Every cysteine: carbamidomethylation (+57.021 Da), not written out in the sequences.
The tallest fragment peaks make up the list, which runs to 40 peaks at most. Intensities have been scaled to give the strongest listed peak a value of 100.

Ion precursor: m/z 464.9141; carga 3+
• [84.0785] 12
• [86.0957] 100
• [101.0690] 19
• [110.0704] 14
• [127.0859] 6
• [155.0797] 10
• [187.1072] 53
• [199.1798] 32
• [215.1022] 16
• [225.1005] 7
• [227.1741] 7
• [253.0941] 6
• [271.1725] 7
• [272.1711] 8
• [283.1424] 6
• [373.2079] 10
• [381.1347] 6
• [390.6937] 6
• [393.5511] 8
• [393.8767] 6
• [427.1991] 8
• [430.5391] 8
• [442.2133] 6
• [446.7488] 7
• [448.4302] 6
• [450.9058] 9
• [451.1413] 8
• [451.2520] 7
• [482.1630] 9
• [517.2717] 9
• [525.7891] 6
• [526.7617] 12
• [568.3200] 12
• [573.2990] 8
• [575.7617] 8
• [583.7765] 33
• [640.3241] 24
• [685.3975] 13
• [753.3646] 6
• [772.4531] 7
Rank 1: LLNDDHPGVAVSR
Assignment confidence: 90%
Alternative assignments: none close
PTMs: none
Chemical formula: C59H97N19O20
Theoretical neutral mass: 1391.7157 Da
Intensity explained: 59%
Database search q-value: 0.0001
Protein match: Uncharacterized protein (HFX_5240, I3RA12)
Position in protein: 264-276
Labelled peaks: immonium L/I = 86.0957, immonium H = 110.0704, internal-PG-CO = 127.0859, internal-PG = 155.0797, internal-VS = 187.1072, a2 = 199.1798, b2 = 227.1741, internal-DH = 253.0941, internal-NDDH = 482.1630, y10^2+ = 526.7617, y11^2+ = 583.7765, y12^2+ = 640.3241, y7 = 685.3975

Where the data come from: Source organism: Haloferax mediterranei ATCC 33500. Sample details: strain: R-4 (ATCC 33500); material: membrane fraction (detergent micelles); genotype: wild type; treatment: anaerobic with 50 mM nitrate (denitrifying); time: 6 days anaerobic incubation; medium: 20% salt water with 0.5% yeast extract; extract: Triton X-100 solubilised membrane proteins; method: reversed-phase peptide LC, positive ESI QTOF, Auto MS/MS. Protein digestion was performed with trypsin. For these spectra the fragmentation method was CID.